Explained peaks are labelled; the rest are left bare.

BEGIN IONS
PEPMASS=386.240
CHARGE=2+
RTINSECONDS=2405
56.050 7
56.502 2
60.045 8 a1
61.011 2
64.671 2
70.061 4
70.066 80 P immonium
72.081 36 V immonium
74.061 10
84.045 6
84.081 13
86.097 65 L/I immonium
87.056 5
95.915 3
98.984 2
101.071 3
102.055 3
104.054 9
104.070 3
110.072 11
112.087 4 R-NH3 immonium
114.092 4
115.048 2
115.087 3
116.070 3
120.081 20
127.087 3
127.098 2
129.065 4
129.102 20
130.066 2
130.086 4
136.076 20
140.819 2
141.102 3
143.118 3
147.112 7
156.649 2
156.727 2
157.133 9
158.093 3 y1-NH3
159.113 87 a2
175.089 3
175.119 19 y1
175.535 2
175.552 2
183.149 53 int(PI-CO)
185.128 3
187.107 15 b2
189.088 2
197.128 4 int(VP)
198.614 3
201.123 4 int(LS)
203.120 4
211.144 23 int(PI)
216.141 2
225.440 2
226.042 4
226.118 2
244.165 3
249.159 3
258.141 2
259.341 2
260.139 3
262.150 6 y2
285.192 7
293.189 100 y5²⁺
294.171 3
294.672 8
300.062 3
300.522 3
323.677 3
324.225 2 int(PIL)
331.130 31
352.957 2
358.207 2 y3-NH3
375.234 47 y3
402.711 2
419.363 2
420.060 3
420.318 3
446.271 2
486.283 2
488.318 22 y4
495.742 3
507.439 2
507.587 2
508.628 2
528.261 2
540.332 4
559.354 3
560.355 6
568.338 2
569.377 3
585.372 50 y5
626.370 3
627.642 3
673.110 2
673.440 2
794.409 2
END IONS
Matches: {"SVPILSR": "95%"}
Modified residues: none; Bond coverage: 5 of 6; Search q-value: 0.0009; Protein's organism: Homo sapiens; Neutral mass: 770.465 Da; Order not shown by the fragments: S1-V2

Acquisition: Sample species: Homo sapiens. GFP-Trap pull-down from transfected HEK293 lysates, on-bead trypsin/LysC digestion, C18 StageTip desalting; nanoLC (50 cm C18, 91 min gradient) on Q Exactive HF-X, data-dependent top-20 HCD, label-free quantification. The peptides come from proteins digested with trypsin. MS2 spectra: HCD, acquired on Q Exactive HF-X.